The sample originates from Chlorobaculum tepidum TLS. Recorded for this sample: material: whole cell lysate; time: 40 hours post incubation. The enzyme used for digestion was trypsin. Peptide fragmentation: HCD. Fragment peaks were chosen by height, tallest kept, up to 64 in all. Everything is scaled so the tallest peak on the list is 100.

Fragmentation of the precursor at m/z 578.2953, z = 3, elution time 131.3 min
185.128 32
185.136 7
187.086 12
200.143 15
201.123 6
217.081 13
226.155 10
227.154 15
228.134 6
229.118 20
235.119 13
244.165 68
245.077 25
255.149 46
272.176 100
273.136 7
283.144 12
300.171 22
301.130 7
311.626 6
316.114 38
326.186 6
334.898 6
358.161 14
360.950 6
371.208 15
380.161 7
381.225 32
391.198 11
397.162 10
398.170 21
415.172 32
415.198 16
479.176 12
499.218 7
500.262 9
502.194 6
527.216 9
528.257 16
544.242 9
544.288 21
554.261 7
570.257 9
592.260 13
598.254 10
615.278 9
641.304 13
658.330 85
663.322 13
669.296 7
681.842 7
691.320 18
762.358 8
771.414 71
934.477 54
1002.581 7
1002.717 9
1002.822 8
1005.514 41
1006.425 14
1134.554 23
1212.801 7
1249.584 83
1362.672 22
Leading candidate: AIWLDEAYINYHPK [0.99]
Formula: C83H117N19O22
Precursor error: +1.2 ppm
Intensity explained: 74%
Protein: Porin domain-containing protein (CT0893, Q8KE01)
Measured neutral mass: 1731.864 Da
Order not fixed by the main ion series: A1-I2, P13-K14
Fragment ions: int(IW-CO) (272.176); y5 (658.330); y10 (1249.584); y6 (771.414); y2 (244.165); y7 (934.477); y8 (1005.514); int(DEA) (316.114); int(NYH) (415.172); y3 (381.225); b2 (185.128); int(DE) (245.077); y9 (1134.554); int(IW) (300.171); y11 (1362.672); y4 (544.288); int(LD) (229.118); int(WLD) (415.198); int(INYH) (528.257); b3 (371.208); int(LDE) (358.161); y5-NH3 (641.304); int(HP) (235.119); int(DE-CO) (217.081); int(DEAY) (479.176); int(YIN) (391.198); y2-H2O (226.155); int(WLDE) (544.242); int(YH) (301.130); y11++ (681.842); int(YINY) (554.261); int(YH-CO) (273.136); int(LD-CO) (201.123); int(IN) (228.134)